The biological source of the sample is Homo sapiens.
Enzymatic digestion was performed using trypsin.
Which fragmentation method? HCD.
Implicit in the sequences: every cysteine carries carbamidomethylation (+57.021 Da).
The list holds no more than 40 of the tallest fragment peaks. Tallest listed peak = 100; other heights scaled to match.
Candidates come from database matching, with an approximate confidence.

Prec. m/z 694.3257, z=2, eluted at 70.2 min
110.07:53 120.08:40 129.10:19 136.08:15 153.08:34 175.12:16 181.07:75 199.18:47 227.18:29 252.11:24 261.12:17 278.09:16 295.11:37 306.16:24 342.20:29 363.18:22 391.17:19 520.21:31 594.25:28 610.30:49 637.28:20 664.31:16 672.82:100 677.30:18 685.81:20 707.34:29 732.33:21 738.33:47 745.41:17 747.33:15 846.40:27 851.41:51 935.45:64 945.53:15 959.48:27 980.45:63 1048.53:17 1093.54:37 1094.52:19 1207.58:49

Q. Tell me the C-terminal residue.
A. R, that is, arginine.

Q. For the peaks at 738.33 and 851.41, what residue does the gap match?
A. The spacing of 113.08 matches leucine or isoleucine (L/I), whose residue mass is 113.08.

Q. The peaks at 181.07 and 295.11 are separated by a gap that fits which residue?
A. They sit 114.04 apart, and that matches asparagine (N) (residue mass 114.04).

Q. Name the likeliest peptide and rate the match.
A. (+43.01)-HNLELTMAEMR, 99%

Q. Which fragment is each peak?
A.
  181.07 b1
  935.45 b8-H2O
  980.45 y8
  110.07 Imm-H
  851.41 y7
  1207.58 y10
  738.33 y6
  295.11 b2
  1093.54 y9
  153.08 a1
  520.21 b4-NH3
  306.16 y2
  685.81 parent-NH3²⁺
  637.28 y5
  391.17 b3-NH3
  175.12 y1
  278.09 b2-NH3

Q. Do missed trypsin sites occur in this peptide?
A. Zero.

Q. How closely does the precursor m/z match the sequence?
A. The error is -1.1 ppm, given a calculated m/z of 694.3265.

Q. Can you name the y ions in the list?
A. y1, y2, y5, y6, y7, y8, y9 and y10.

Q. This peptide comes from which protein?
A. MYND-type zinc finger-containing chromatin reader ZMYND8 (ZMYND8, Q9ULU4), residues 983 to 993.